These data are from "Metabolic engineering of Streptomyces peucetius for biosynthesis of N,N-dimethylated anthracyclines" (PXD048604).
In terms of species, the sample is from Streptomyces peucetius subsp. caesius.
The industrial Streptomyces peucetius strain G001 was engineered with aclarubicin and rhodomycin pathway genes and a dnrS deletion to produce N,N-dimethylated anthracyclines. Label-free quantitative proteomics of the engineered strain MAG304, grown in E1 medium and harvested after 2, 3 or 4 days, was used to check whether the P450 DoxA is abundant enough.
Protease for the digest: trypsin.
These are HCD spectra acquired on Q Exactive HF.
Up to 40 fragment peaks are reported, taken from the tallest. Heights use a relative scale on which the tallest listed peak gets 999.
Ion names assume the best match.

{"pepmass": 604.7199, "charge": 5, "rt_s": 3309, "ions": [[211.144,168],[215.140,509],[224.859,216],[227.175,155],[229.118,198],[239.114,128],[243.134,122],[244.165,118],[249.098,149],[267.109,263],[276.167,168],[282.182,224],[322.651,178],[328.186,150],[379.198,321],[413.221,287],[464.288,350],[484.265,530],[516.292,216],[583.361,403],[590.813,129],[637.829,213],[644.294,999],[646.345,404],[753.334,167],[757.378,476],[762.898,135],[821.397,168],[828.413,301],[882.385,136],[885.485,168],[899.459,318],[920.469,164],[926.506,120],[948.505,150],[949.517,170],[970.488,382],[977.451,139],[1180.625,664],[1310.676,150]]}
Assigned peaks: 644.29 (y5); 1180.63 (y11); 484.27 (y4); 215.14 (internal EI-CO); 757.38 (y6); 646.35 (b18^3+); 970.49 (y9); 379.20 (y6^2+); 899.46 (y8); 828.41 (y7); 413.22 (y3); 267.11 (internal HE); 282.18 (internal ALP); 229.12 (internal VE); 322.65 (y5^2+); 276.17 (y2); 211.14 (internal LP); 920.47 (b17^2+); 328.19 (b3); 249.10 (internal HE-H2O); 590.81 (y11^2+); 239.11 (internal HT); 243.13 (internal EI)
Suggested sequence: VVEIENMGHALPLAVHEPLAAAIC[Carbamidomethyl]AHTR
Reliability: highly likely
Monoisotopic mass: 3018.5532 Da; Error: +3.3 ppm; Matched intensity: 69%; Backbone bonds with an ion: 11 of 27; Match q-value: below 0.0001; Measured neutral mass: 3018.563 Da; Order taken from the database: V1-E3, I4-E17, T27-R28